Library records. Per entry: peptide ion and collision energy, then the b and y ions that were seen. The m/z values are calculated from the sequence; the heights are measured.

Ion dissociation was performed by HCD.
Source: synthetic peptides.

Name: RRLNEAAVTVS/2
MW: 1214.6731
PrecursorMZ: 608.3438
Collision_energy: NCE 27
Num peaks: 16
106.050 1 y1
205.118 6 y2
306.166 2 y3
313.210 2 b2
335.193 8 b5^2
370.712 4 b6^2
405.234 1 y4
406.230 12 b7^2
455.764 26 b8^2
476.271 2 y5
506.288 66 b9^2
540.336 2 b4
555.823 100 b10^2
669.379 6 b5
811.453 2 b7
910.522 8 b8

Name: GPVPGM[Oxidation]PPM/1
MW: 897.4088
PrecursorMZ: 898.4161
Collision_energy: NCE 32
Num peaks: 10
155.081 5 b2
247.111 10 y2
254.150 2 b3
344.164 100 y3
351.203 2 b4
408.224 2 b5
491.199 3 y4
555.260 18 b6
645.273 36 y6
652.312 1 b7

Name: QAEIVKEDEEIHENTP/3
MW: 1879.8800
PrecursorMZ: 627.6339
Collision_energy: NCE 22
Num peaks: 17
116.071 100 y1
200.103 7 b2
217.118 14 y2
329.146 3 b3
541.298 3 b5
670.802 3 y11^2
710.347 4 y6
711.349 7 b12^2
720.336 6 y12^2
775.870 10 b13^2
776.878 10 y13^2
832.892 20 b14^2
839.389 4 y7
841.399 21 y14^2
876.918 6 y15^2
883.416 54 b15^2
1083.459 2 y9

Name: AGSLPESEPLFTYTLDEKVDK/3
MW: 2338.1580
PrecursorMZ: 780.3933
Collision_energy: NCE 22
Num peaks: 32
129.066 1 b2
147.113 1 y1
216.098 17 b3
309.676 1 y5^2
329.182 16 b4
361.208 1 y3
423.732 1 y7^2
426.235 1 b5
474.256 1 y8^2
489.303 1 y4
555.277 1 b6
555.787 1 y9^2
606.311 1 y10^2
618.346 1 y5
642.309 1 b7
679.846 1 y11^2
733.373 1 y6
784.914 3 y13^2
846.457 1 y7
849.435 2 y14^2
892.951 5 y15^2
947.504 1 y8
957.473 4 y16^2
981.489 1 b10
1005.999 100 y17^2
1062.541 1 y18^2
1106.057 1 y19^2
1110.568 1 y9
1211.615 1 y10
1229.605 1 b12
1358.684 1 y11
1568.821 1 y13

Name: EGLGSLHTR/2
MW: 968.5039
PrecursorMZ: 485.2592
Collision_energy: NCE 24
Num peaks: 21
175.119 11 y1
187.071 34 b2
263.658 2 y4^2
276.167 32 y2
300.155 11 b3
307.174 8 y5^2
335.685 35 y6^2
357.177 3 b4
392.227 48 y7^2
398.203 3 b8^2
413.226 47 y3
420.738 45 y8^2
444.209 2 b5
526.310 31 y4
557.293 2 b6
613.342 28 y5
670.363 100 y6
694.352 7 b7
783.447 10 y7
795.400 3 b8
840.469 5 y8

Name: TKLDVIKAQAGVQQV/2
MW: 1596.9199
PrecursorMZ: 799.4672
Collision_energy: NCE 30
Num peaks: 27
118.086 5 y1
230.150 100 b2
246.145 76 y2
343.234 48 b3
374.203 40 y3
458.261 46 b4
557.329 62 b5
563.335 6 b11^2
601.330 21 y6
612.869 24 b12^2
670.413 86 b6
676.898 59 b13^2
729.389 8 y7
740.928 71 b14^2
798.508 26 b7
800.426 17 y8
869.545 27 b8
928.521 52 y9
997.604 32 b9
1041.605 43 y10
1068.641 33 b10
1125.663 24 b11
1140.674 24 y11
1224.731 85 b12
1255.700 37 y12
1352.790 65 b13
1368.785 45 y13